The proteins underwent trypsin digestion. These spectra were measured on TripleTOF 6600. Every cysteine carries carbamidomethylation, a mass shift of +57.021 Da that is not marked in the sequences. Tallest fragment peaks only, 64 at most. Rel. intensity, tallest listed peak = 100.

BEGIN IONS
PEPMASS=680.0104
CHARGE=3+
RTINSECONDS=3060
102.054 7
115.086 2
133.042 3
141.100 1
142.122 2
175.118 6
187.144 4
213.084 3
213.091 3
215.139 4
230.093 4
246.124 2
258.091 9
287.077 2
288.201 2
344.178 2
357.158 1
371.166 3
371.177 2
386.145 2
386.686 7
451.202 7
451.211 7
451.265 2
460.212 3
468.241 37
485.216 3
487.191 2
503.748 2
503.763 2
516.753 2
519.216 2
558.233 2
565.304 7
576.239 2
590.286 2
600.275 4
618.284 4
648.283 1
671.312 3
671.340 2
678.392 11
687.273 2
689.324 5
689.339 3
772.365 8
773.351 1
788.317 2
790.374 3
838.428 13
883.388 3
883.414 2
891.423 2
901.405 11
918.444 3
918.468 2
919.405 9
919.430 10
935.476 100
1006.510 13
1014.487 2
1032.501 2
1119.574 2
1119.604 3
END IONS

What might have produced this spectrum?
LTCGSVATELAPCINYLR, probability 0.99

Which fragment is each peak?
935.476: y7
468.241: y7 2+
838.428: y6
1006.510: y8
901.405: b9-H2O
678.392: y5
919.430: b9
258.091: PC internal
772.365: b8-H2O
565.304: y4
102.054: imm(E)
175.118: y1
689.324: b7
230.093: PC-CO internal
600.275: b6-H2O
215.139: b2
187.144: a2
618.284: b6
918.444: y7-NH3
1119.604: y9
671.312: b7-H2O
790.374: b8
133.042: imm(C(cam))
485.216: PCIN internal
371.177: PCI internal
288.201: y2
590.286: a6
1014.487: b10-H2O
451.265: y3
891.423: a9
519.216: b5
503.763: y8 2+
1032.501: b10
344.178: TEL internal
648.283: PCINY internal
357.158: b3-H2O

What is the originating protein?
Non-specific lipid-transfer protein (NLTP3, A0A438DZR4), residues 49 to 66.

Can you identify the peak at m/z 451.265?
The peak at m/z 451.265 is the ion y3, which here means the last 3 residues (YLR), charge 1+.